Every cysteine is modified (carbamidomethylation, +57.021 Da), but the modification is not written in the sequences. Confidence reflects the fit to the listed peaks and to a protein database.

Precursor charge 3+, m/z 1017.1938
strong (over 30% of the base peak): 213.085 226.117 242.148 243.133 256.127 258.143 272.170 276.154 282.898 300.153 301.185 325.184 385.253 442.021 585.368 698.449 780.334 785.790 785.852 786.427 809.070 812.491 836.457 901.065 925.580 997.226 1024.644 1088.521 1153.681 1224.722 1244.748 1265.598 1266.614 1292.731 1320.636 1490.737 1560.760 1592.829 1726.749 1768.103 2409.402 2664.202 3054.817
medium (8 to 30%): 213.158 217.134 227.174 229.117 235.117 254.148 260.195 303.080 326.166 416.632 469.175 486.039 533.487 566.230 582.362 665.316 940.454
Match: ALDMGLPHEAMVDMTGGVAEVLNISLLPR 90%
Explained intensity: 31% | From protein: Zgc:85932 (zgc:85932, A0A671WES0) | Protein positions: 198-226 | Neutral mass: 3048.560 Da | Order taken from the database: A1-D3, M4-V12, D13-G17, S25-L26, P28-R29
Peak assignments: 272.170 y2 | 300.153 b3 | 385.253 y3 | 585.368 y5 | 698.449 y6 | 812.491 y7 | 925.580 y8 | 1024.644 y9 | 1153.681 y10 | 1224.722 y11 | 1265.598 b12 | 1726.749 b17

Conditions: The sample analysed here came from Sparus aurata. Sample details: material: skin mucus; treatment: hypoxia. Digest: trypsin. Tandem mass spectra were obtained on Q Exactive.